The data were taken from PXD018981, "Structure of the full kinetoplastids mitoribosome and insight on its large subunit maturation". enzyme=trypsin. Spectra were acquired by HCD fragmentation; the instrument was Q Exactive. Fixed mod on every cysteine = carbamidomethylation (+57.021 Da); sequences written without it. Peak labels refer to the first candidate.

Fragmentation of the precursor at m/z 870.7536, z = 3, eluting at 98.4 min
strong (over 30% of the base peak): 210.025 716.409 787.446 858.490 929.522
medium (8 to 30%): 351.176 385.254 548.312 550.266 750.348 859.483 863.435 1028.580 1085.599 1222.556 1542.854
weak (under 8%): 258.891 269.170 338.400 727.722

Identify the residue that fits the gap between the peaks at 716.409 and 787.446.
The spacing comes out at 71.037. That corresponds to alanine (A), residue mass 71.037.

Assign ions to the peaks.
[(385.254, "y3 +PLR"), (548.312, "y4 +Y"), (716.409, "y6 +PA"), (787.446, "y7 +A"), (858.490, "y8 +A"), (929.522, "y9 +A"), (1028.580, "y10 +V"), (1085.599, "y11 +G"), (351.176, "b4"), (550.266, "b6 +AQ"), (750.348, "b8 +AE"), (863.435, "b9 +L"), (1222.556, "b12 +DDE")]

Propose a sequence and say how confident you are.
GHGVAQAELDDESTDGVAAAPAYPLR - confident, 99%

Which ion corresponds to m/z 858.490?
The ion at m/z 858.490 is y8, corresponding to the last 8 residues (AAPAYPLR), charge 1+.

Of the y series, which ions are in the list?
y3, y4, y6, y7, y8, y9, y10 and y11.

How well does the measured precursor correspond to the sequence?
Since the calculated m/z is 870.7525, the error works out to +1.2 ppm.

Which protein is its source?
Uncharacterized protein (LtaPh_2316300, A0A640KGG8, Leishmania tarentolae), residues 148 to 173.